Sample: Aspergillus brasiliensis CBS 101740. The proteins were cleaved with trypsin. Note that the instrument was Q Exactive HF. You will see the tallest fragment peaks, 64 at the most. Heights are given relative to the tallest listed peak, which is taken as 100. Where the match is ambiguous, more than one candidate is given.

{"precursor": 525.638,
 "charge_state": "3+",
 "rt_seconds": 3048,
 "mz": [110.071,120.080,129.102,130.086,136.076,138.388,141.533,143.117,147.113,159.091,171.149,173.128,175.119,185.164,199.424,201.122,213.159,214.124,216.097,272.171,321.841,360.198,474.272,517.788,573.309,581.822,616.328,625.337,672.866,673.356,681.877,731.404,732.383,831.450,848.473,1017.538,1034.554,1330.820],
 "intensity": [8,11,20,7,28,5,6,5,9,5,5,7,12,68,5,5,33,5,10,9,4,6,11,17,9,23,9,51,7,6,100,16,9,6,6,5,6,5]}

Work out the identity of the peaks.
| m/z | ion |
|---|---|
| 681.877 | y12(2+) |
| 185.164 | a2 |
| 625.337 | y11(2+) |
| 213.159 | b2 |
| 581.822 | y10(2+) |
| 517.788 | y9(2+) |
| 731.404 | y13(2+) |
| 175.119 | y1 |
| 474.272 | y8(2+) |
| 120.080 | Imm-F |
| 216.097 | int SQ |
| 272.171 | y2 |
| 616.328 | y11-H2O(2+) |
| 573.309 | y10-NH3(2+) |
| 732.383 | y6-NH3 |
| 672.866 | y12-H2O(2+) |
| 173.128 | int LS-CO |
| 673.356 | y12-NH3(2+) |
| 848.473 | y7 |
| 831.450 | y7-NH3 |
| 1034.554 | y9 |
| 201.122 | int LS |
| 1017.538 | y9-NH3 |

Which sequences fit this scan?
LVLSQSVVSSFRPR
Confidence: confident